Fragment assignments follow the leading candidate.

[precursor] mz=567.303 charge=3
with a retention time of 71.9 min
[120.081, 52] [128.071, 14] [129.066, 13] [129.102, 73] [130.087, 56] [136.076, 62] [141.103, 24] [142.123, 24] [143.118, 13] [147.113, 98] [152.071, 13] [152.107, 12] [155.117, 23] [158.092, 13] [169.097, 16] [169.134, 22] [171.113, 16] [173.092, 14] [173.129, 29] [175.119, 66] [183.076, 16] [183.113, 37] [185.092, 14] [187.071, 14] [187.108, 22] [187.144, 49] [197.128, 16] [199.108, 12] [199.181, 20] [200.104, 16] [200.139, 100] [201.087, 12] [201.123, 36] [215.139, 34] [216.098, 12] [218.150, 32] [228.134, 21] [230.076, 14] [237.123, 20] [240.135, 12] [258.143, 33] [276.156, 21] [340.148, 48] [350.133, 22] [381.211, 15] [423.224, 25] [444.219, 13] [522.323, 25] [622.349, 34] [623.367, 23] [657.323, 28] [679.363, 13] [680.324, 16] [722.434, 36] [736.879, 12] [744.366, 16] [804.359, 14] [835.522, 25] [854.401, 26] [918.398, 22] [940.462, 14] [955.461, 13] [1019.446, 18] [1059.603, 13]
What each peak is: y1-NH3 (158.092), y1 (175.119), a2 (200.139), b2 (228.134), y4 (522.323), y11++ (622.349), y5 (623.367), y12++ (679.363), y6 (722.434), y13++ (736.879), y7 (835.522), y9 (1059.603)
Candidates, best first:
1) NIDNPSSHLVTPHIR [high, 99%]
Calculated monoisotopic mass: 1698.8802 Da
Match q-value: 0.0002
Protein: Ceramide kinase 1 (cerk-1, Q9TZI1)
Residues: 256-270
Residues whose order the peaks leave open: N1-I2, P5-S6, S7-H8, P12-I14

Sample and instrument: Species in the dataset: Caenorhabditis elegans and Homo sapiens. The digesting enzyme was trypsin. MS instrument: Q Exactive HF | fragmentation: HCD.